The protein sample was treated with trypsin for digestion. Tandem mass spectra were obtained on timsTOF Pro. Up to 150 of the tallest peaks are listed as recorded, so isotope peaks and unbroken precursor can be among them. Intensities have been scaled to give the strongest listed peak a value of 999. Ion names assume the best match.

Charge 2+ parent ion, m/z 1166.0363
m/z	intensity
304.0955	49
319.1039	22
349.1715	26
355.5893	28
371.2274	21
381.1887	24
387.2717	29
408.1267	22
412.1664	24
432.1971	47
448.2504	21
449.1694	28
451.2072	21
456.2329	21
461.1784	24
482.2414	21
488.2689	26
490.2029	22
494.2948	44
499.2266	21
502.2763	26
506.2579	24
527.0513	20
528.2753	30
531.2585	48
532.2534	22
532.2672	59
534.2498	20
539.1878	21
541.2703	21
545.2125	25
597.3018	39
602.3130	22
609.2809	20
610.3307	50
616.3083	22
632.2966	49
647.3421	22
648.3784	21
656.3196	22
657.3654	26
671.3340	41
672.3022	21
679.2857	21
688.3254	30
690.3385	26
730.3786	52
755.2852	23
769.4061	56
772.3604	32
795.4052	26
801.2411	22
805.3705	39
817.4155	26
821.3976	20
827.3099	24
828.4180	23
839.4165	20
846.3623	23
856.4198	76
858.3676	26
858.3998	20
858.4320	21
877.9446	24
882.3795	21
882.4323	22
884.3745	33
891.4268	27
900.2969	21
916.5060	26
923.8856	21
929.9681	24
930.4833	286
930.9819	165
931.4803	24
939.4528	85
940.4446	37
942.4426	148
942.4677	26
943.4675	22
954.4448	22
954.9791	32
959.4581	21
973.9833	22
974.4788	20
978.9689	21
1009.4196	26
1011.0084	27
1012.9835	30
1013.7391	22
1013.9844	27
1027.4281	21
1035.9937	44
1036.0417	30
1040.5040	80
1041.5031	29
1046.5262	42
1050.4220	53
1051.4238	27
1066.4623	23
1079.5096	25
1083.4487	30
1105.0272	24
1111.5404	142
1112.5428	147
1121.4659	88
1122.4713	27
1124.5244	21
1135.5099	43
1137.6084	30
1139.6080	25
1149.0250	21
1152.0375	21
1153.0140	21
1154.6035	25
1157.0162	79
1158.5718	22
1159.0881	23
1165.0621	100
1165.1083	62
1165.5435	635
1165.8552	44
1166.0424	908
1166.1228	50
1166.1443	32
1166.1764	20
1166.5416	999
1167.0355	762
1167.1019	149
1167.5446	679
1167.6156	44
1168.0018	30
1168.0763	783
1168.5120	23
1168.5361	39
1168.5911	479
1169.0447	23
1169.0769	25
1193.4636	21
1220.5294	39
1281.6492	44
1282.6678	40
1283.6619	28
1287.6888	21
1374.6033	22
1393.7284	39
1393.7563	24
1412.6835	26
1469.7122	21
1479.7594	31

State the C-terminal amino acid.
Residue: lysine (K).

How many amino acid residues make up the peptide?
Number of residues: 22.

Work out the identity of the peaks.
{"494.29": "y(4)", "795.41": "y(6) +WD", "882.43": "y(7) +S", "939.45": "y(8) +G", "1040.50": "y(9) +T", "1111.54": "y(10) +A", "1281.65": "y(12) +AV", "1412.68": "y(13) +M", "1469.71": "y(14) +G", "978.97": "y(19)^2", "432.20": "b(4)", "531.26": "b(5) +V", "632.30": "b(6) +T", "1050.42": "b(10)", "1121.47": "b(11) +A", "1220.53": "b(12) +V", "597.30": "y(11)-NH3^2", "1374.60": "b(14)-H2O", "1157.02": "parent-H2O^2", "304.10": "internal DGM", "371.23": "internal LGVT", "1041.50": "y(9) iso1", "1051.42": "b(10) iso1", "1112.54": "y(10) iso1", "1122.47": "b(11) iso1"}

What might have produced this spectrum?
SC[Propionamide]LGVTDDGMAVATGSWDSFLK
ID confidence: 99%

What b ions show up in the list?
b4, b5, b6, b10, b11 and b12.

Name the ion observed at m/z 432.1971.
m/z 432.1971 is labelled b(4), which refers to the first 4 residues (SCLG), charge 1+.

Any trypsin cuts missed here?
None present.